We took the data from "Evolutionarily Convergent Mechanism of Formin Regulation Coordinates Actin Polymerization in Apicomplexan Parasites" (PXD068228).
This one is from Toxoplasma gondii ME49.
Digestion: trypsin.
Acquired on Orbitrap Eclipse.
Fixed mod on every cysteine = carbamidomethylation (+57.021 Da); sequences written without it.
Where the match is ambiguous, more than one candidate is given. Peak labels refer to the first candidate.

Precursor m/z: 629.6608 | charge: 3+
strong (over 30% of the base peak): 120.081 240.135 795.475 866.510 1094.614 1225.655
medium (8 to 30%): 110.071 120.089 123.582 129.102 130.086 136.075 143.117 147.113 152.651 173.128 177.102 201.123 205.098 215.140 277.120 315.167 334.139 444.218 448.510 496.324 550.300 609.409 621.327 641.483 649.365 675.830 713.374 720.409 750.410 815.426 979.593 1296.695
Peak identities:
y1: 147.113
y4: 496.324
y5: 609.409
y7: 795.475
y8: 866.510
y9: 979.593
y10: 1094.614
y11: 1225.655
y12: 1296.695
y13^2: 713.374
y15^2: 815.426
b4: 315.167
y1-H2O: 129.102
y1-NH3: 130.086
b3-H2O: 240.135
b5-H2O: 444.218
int(SL-CO): 173.128
int(GF-CO): 177.102
int(SL): 201.123
int(GF): 205.098
int(FE): 277.120
int(GFE): 334.139
imm. H: 110.071
imm. F: 120.081
Candidate: GSLGFEAMDLAGELHLVK (almost certain)
PTMs: none; Molecular formula: C84H135N21O26S; Explained intensity: 79%; Cleavages seen: 12 of 17; Protein: AP2 domain transcription factor AP2XII-4 (AP2XII4, A0A125YU40); Protein positions: 2515-2532; Protein's organism: Toxoplasma gondii; Measured neutral mass: 1885.961 Da